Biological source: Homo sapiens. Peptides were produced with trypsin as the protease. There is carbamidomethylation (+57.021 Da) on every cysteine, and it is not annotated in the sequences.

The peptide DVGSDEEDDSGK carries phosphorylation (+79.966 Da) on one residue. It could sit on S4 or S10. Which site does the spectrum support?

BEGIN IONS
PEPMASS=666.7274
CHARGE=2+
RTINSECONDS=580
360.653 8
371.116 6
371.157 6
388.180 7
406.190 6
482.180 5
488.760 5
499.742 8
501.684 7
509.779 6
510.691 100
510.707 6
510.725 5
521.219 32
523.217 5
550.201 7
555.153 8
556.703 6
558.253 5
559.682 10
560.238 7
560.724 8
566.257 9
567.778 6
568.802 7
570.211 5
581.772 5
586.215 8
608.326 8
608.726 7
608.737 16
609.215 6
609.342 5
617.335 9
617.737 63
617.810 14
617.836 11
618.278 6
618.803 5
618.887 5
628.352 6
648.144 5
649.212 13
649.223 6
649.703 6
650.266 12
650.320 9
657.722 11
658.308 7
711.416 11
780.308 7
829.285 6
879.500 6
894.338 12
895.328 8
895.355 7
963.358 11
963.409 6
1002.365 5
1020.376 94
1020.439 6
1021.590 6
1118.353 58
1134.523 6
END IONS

DVGS[+79.9663]DEEDDSGK, with S4 as the site. Checked against y5 at 521.219, y6 at 650.266 and y8 at 894.338: S4 fits, no fit for S10.

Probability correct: 99%
Ions assigned: y4-H2O at 388.180; y4 at 406.190; y9-H3PO4(2+) at 482.180; y10-H3PO4(2+) at 510.691; y5 at 521.219; y10(2+) at 559.682; y11(2+) at 609.215; parent-H3PO4(2+) at 617.737; y6 at 650.266; parent-H2O(2+) at 657.722; b8-H3PO4 at 829.285; y8 at 894.338; y9-H3PO4 at 963.358; y10-H3PO4 at 1020.376; y10 at 1118.353